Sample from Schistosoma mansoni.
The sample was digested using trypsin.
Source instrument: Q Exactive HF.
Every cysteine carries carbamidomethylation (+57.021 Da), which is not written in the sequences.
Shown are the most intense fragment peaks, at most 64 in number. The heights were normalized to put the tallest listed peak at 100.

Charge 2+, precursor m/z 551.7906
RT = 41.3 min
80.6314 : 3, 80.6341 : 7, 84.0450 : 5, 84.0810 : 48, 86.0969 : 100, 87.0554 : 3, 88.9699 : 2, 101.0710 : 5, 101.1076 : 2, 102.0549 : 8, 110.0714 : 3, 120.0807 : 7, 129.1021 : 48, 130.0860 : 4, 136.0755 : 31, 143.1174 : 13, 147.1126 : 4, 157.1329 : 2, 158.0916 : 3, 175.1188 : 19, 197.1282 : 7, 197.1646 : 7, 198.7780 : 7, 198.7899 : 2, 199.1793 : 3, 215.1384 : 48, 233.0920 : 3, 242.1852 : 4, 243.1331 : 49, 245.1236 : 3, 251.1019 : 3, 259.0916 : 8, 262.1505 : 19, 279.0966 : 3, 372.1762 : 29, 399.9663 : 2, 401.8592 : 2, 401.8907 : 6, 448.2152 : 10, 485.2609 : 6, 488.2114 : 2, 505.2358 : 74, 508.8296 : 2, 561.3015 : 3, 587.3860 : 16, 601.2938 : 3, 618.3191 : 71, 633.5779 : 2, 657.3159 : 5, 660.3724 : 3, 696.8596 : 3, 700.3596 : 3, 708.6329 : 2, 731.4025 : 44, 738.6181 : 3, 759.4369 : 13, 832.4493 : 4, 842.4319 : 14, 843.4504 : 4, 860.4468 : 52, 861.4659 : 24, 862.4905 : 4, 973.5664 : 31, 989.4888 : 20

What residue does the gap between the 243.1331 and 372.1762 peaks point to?
The two peaks differ by 129.0431; this matches glutamate (E), residue mass 129.0426.

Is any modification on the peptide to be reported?
No, none to report.

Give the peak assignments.
175.1188 [y1] | 262.1505 [y2] | 448.2152 [y4] | 505.2358 [y5] | 618.3191 [y6] | 731.4025 [y7] | 860.4468 [y8] | 989.4888 [y9] | 243.1331 [b2] | 372.1762 [b3] | 485.2609 [b4] | 158.0916 [y1-NH3] | 245.1236 [y2-NH3] | 488.2114 [y5-NH3] | 601.2938 [y6-NH3] | 842.4319 [y8-H2O] | 215.1384 [a2] | 259.0916 [int EE] | 84.0450 [imm. E-H2O] | 86.0969 [imm. L/I] | 102.0549 [imm. E]

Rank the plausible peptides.
LEELLGGESR
Confidence: 99%

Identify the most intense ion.
It is imm. L/I at m/z 86.0969: the immonium ion of leucine or isoleucine.

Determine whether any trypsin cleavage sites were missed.
None were missed.

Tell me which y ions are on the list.
y1, y2, y4, y5, y6, y7, y8 and y9.

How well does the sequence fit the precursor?
The error is 0.0 ppm relative to the theoretical m/z of 551.7906.